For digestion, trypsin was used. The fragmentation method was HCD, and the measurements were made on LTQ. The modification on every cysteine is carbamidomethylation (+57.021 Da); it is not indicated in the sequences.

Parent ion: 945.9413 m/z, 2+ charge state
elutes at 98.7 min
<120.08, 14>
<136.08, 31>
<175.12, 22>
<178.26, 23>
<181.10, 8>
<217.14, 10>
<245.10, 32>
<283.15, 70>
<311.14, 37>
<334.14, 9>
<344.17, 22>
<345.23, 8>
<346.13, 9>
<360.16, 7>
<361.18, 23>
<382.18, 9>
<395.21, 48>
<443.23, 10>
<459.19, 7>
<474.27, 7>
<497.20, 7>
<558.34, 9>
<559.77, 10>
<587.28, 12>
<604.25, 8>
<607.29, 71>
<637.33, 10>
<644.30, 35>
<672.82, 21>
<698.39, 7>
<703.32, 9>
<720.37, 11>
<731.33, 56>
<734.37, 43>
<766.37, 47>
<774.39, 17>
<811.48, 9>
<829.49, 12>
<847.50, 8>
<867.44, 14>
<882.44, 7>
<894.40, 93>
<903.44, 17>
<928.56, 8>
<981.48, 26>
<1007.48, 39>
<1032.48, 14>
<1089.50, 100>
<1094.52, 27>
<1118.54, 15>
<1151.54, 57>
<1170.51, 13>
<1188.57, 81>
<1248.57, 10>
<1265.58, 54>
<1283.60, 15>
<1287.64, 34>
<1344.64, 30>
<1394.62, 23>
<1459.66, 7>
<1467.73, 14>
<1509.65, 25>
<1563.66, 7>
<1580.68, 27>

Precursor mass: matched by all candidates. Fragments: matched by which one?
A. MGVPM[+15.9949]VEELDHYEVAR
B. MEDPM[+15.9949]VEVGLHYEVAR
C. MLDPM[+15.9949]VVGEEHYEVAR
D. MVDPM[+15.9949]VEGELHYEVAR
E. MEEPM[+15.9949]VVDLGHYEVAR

MLDPM[+15.9949]VVGEEHYEVAR, listed as C. Count of matched b and y ions: 5 for A, 5 for B, 14 for C, 5 for D and 5 for E.

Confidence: secure
Fragment assignments: 175.12 -> y1, 345.23 -> y3, 474.27 -> y4, 637.33 -> y5, 774.39 -> y6, 903.44 -> y7, 1032.48 -> y8, 1089.50 -> y9, 1188.57 -> y10, 1287.64 -> y11, 766.37 -> y13(2+), 360.16 -> b3, 604.25 -> b5, 703.32 -> b6, 1467.73 -> y13-CH4SO, 734.37 -> y13-CH4SO(2+), 217.14 -> a2, 344.17 -> int PM[+15.9949]V, 443.23 -> int PM[+15.9949]VV, 459.19 -> int DPM[+15.9949]V, 136.08 -> imm Y
Probable co-eluting peptide: YFADENGSIYSGPEGER (2+, m/z 945.91): 311.14 -> b2, 361.18 -> y3, 382.18 -> b3, 497.20 -> b4, 587.28 -> y5, 644.30 -> y6, 731.33 -> y7, 894.40 -> y8, 1007.48 -> y9, 1094.52 -> y10, 1151.54 -> y11, 1265.58 -> y12, 1394.62 -> y13, 1509.65 -> y14, 1580.68 -> y15